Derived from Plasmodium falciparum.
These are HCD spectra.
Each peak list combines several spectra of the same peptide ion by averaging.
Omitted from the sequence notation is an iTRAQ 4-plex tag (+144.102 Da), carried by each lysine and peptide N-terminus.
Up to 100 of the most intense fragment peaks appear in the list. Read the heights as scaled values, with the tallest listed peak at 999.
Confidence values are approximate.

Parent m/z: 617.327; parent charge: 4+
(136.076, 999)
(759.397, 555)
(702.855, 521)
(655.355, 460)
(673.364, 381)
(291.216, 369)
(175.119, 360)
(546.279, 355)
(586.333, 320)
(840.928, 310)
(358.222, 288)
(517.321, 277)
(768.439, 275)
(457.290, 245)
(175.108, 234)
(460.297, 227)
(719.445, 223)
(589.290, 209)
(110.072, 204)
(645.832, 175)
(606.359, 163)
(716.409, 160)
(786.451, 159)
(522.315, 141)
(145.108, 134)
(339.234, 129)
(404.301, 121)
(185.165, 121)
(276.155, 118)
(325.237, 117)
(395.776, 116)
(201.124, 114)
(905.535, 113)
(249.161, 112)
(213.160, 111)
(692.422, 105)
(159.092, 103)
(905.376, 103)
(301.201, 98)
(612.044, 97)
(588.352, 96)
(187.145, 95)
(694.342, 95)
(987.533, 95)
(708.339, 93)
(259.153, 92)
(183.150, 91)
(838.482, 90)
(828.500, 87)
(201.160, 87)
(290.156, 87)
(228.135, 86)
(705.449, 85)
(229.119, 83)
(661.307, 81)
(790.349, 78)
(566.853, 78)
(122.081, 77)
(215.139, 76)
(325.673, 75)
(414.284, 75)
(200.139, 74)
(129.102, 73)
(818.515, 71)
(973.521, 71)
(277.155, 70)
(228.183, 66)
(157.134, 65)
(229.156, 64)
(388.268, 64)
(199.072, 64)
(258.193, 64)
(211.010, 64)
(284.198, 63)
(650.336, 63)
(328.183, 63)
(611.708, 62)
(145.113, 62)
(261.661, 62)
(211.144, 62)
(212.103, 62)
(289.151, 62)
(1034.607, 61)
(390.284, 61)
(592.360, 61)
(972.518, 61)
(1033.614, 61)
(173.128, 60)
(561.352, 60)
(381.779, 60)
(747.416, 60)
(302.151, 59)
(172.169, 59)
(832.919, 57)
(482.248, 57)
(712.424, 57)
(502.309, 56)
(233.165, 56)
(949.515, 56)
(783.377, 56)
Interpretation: NVVESLYLNLKDEDSFHR, 99%
Elemental formula: C104[13C]6H172N28[15N]2O34; Monoisotopic mass: 2465.2794 Da
What each peak is: 136.08 -> imm. Y, 759.40 -> y11++, 702.86 -> y10++, 655.36 -> b5-H2O, 673.36 -> b5, 175.12 -> y1, 546.28 -> y4, 586.33 -> b4, 840.93 -> y12++, 358.22 -> b2, 768.44 -> b6-H2O, 457.29 -> b3, 589.29 -> y8++, 110.07 -> imm. H, 645.83 -> y9++, 786.45 -> b6, 145.11 -> intact tag, 201.12 -> internal SL, 249.16 -> internal LY-CO, 905.38 -> y7, 694.34 -> y10-NH3++, 259.15 -> b1, 228.14 -> internal LN, 229.12 -> internal VE, 661.31 -> y5, 790.35 -> y6, 200.14 -> internal LN-CO, 277.16 -> internal LY, 328.18 -> internal VVE, 173.13 -> internal SL-CO, 949.52 -> b7